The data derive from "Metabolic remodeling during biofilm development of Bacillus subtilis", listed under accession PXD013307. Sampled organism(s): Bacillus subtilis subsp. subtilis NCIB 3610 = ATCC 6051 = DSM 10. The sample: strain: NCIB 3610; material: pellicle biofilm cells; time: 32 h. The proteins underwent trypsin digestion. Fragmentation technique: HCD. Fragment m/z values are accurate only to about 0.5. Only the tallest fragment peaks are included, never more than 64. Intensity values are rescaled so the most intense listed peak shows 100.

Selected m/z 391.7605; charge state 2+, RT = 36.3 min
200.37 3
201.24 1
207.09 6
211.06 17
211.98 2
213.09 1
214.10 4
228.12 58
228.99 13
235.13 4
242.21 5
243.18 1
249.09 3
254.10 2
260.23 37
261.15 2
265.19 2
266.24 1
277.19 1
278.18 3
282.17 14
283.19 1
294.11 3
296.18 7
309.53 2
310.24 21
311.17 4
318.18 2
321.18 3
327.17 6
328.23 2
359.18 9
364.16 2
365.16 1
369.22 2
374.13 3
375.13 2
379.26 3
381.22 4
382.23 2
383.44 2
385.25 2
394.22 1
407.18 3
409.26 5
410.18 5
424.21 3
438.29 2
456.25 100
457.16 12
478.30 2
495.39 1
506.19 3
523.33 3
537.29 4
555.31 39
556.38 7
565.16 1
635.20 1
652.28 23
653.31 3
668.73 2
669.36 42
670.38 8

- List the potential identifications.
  {"LNVPVIK": "99%"}

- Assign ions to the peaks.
  211.06 -> b2-NH3, 228.12 -> b2, 242.21 -> y2-H2O, 260.23 -> y2, 278.18 -> y5^2+, 310.24 -> b3-NH3, 327.17 -> b3, 359.18 -> y3, 407.18 -> b4-NH3, 424.21 -> b4, 456.25 -> y4, 457.16 -> y4 isotope, 506.19 -> b5-NH3, 523.33 -> b5, 537.29 -> y5-H2O, 555.31 -> y5, 556.38 -> y5 isotope, 652.28 -> y6-NH3, 653.31 -> y6-NH3 isotope, 669.36 -> y6, 670.38 -> y6 isotope

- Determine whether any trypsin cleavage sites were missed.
  No.

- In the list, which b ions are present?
  b2, b3, b4 and b5.